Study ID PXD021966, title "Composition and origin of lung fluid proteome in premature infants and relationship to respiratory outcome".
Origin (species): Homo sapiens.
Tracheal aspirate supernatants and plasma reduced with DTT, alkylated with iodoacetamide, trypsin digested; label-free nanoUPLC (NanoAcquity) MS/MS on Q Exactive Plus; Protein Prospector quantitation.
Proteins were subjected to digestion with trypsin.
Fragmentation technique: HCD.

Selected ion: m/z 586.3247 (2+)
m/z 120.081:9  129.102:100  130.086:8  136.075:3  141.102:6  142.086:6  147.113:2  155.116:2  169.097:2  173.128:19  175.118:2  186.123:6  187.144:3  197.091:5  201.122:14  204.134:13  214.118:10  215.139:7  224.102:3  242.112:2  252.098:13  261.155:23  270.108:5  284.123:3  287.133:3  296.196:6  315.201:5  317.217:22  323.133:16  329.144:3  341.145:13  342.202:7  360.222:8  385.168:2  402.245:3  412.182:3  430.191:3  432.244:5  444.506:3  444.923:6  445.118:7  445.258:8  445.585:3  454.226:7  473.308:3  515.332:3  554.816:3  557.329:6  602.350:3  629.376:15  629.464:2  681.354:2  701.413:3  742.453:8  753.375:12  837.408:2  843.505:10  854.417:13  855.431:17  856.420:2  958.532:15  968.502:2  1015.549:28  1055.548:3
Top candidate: (cam)-VGDTLNLNLR
Estimated confidence: 80%
Neutral mass: 1170.635 Da
Peak annotations: [(129.102, "a1"), (175.118, "y1"), (186.123, "a2"), (187.144, "internal TL-CO"), (214.118, "b2"), (215.139, "internal TL"), (329.144, "b3"), (402.245, "y3"), (412.182, "b4-H2O"), (430.191, "b4"), (515.332, "y4"), (629.376, "y5"), (742.453, "y6"), (753.375, "b7-NH3"), (843.505, "y7"), (958.532, "y8"), (1015.549, "y9")]